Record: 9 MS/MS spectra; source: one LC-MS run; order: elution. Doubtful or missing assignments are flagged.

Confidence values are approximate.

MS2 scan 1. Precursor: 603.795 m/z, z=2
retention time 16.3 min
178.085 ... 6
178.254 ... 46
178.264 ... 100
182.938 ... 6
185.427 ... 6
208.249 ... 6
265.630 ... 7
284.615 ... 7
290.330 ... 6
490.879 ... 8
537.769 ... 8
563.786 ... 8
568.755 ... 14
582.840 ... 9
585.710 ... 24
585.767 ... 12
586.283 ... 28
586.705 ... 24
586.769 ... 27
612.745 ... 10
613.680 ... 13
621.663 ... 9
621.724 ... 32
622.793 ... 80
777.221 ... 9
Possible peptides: no reliable match

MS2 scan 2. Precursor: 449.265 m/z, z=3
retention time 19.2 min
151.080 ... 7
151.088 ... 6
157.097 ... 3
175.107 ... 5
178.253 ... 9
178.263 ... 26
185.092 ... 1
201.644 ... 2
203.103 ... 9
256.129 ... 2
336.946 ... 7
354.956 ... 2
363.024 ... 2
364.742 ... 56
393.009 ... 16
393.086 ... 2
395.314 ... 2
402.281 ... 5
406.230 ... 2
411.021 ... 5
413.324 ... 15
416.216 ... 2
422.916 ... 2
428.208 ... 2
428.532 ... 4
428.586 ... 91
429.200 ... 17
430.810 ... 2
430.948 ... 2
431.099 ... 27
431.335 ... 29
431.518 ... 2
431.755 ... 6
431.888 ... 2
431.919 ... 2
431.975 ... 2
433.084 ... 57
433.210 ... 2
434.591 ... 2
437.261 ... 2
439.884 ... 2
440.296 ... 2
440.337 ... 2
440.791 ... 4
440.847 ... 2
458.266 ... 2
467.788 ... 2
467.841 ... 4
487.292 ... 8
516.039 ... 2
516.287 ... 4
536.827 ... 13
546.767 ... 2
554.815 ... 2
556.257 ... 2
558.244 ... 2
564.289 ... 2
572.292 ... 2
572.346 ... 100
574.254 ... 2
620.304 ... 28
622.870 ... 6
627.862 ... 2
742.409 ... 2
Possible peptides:
1. TTAVITNKDVRK, probability 90%
Cleavages seen: 5 of 11
Fragment matches: 402.281 (y3), 201.644 (y3^2), 487.292 (y8^2), 536.827 (y9^2), 572.346 (y10^2), 622.870 (y11^2), 203.103 (b2), 185.092 (b2-H2O), 256.129 (b3-H2O), 175.107 (a2)

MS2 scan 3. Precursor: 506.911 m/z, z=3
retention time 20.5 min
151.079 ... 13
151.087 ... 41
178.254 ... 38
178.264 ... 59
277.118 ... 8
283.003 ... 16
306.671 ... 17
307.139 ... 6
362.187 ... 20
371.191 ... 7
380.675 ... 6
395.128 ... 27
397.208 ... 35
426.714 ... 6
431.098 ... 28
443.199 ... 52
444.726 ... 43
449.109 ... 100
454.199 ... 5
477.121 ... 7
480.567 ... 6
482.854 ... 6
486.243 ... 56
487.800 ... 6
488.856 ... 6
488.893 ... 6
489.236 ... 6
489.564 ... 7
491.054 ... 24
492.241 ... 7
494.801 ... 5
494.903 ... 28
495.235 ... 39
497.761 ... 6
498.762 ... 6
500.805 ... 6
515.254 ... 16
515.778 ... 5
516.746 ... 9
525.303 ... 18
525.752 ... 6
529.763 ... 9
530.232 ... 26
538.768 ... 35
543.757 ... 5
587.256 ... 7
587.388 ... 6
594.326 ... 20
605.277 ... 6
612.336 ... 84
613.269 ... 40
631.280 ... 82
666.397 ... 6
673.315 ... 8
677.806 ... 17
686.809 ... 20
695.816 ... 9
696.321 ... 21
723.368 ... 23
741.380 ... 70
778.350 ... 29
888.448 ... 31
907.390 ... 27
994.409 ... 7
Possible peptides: unknown

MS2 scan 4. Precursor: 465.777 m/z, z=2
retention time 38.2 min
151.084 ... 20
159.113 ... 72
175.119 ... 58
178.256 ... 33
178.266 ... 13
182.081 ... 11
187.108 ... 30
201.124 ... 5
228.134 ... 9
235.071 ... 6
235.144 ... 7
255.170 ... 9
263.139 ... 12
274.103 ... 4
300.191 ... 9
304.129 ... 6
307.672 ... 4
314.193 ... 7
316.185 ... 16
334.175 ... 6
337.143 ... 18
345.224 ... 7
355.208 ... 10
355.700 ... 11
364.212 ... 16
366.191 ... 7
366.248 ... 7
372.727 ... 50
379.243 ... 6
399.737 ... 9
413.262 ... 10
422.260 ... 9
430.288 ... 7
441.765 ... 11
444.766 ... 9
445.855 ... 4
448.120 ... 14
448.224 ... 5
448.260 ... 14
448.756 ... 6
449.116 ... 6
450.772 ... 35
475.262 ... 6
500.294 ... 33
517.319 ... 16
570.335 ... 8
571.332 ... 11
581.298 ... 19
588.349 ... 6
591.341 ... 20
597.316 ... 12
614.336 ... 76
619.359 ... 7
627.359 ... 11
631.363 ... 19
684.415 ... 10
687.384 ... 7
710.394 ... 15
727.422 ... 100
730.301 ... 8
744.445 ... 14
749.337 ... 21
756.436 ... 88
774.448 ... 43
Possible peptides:
1. SVLNSVRR, probability 95%
Cleavages seen: 6 of 7
Fragment matches: 175.119 (y1), 430.288 (y3), 517.319 (y4), 631.363 (y5), 316.185 (y5^2), 744.445 (y6), 372.727 (y6^2), 422.260 (y7^2), 187.108 (b2), 300.191 (b3), 756.436 (b7), 314.193 (y2-NH3), 413.262 (y3-NH3), 500.294 (y4-NH3), 614.336 (y5-NH3), 307.672 (y5-NH3^2), 727.422 (y6-NH3), 364.212 (y6-NH3^2), 159.113 (a2), 228.134 (int(LN))

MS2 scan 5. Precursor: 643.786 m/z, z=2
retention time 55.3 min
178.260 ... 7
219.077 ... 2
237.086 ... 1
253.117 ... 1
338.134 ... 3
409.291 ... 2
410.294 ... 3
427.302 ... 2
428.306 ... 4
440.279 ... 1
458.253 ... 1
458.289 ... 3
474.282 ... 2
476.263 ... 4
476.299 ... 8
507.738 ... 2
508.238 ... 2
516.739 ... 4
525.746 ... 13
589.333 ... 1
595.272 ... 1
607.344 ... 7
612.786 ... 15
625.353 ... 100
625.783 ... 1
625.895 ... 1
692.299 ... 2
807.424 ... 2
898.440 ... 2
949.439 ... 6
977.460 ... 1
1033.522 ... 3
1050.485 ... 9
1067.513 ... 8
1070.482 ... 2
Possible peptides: no reliable match

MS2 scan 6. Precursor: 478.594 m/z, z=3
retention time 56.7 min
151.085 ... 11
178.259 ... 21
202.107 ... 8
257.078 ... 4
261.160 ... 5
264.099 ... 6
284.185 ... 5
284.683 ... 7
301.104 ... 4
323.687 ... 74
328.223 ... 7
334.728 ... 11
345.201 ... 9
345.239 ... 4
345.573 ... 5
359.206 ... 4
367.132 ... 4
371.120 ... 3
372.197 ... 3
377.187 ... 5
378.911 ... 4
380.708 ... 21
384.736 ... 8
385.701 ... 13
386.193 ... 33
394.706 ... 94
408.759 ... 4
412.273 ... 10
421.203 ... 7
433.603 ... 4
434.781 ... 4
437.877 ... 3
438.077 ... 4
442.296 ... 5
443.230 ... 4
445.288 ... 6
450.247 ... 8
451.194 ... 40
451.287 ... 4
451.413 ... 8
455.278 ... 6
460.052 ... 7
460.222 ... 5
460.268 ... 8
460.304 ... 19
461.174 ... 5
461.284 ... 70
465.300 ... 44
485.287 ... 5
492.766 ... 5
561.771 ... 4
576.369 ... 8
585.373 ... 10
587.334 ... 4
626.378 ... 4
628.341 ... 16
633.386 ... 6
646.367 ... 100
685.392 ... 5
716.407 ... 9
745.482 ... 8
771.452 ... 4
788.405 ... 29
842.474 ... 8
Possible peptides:
1. DFRGQLAPVFQR, probability 70%
Fragment matches: 450.247 (y3), 646.367 (y5), 323.687 (y5^2), 359.206 (y6^2), 788.405 (b7), 394.706 (b7^2), 443.230 (b8^2), 492.766 (b9^2), 385.701 (b7-H2O^2), 386.193 (b7-NH3^2)

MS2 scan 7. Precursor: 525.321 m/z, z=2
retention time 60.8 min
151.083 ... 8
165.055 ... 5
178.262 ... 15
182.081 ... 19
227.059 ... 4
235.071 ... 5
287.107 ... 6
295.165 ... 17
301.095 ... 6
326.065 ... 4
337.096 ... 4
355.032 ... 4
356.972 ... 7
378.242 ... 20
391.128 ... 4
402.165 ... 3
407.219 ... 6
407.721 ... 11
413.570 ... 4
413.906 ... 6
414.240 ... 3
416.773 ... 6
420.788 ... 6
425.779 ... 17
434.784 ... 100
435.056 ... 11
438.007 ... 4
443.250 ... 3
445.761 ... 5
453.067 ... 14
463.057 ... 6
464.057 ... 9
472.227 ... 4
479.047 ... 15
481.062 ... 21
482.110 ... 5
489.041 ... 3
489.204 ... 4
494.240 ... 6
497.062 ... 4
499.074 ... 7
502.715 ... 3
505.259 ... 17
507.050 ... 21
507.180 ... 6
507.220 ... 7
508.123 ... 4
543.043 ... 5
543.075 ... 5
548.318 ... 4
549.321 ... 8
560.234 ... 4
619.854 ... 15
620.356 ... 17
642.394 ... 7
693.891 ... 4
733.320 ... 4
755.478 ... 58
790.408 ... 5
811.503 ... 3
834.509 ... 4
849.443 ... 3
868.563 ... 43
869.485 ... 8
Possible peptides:
1. LGKKNTILY, probability 60%
2. RIASTLLLY, probability 15%
Fragment matches, taking the likeliest candidate: 182.081 (y1), 295.165 (y2), 642.394 (b6), 755.478 (b7), 378.242 (b7^2), 868.563 (b8), 434.784 (b8^2), 425.779 (b8-H2O^2)

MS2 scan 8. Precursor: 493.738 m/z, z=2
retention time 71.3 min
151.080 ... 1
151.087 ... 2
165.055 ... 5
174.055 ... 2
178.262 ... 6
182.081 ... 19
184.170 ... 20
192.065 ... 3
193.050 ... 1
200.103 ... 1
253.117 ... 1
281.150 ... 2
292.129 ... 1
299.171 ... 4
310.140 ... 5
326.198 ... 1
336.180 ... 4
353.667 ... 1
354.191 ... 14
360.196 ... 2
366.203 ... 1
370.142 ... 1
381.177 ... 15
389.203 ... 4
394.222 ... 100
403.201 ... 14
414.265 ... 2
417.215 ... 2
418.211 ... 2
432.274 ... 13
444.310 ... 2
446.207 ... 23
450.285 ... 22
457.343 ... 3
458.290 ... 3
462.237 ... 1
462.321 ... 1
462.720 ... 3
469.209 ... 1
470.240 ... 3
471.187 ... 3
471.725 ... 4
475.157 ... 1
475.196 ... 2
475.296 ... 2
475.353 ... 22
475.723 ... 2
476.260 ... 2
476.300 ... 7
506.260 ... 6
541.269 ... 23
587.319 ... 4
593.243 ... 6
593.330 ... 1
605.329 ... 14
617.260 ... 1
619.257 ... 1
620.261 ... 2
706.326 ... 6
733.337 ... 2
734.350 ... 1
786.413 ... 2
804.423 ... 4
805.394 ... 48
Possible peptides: unidentified

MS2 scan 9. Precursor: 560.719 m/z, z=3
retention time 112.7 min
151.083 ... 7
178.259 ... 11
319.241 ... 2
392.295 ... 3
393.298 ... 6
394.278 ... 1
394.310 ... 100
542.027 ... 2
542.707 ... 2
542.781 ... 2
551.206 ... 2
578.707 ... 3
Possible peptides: no reliable match

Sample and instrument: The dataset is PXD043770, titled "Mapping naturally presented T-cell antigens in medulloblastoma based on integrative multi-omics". Species of origin: Homo sapiens. Sample details: material: brain tumor tissue; clinical group: medulloblastoma; extract: HLA class I immunoprecipitation (W6/32). Enzyme: none (no digestion step). For these measurements the instrument was Orbitrap Fusion Lumos and fragmentation was done by CID.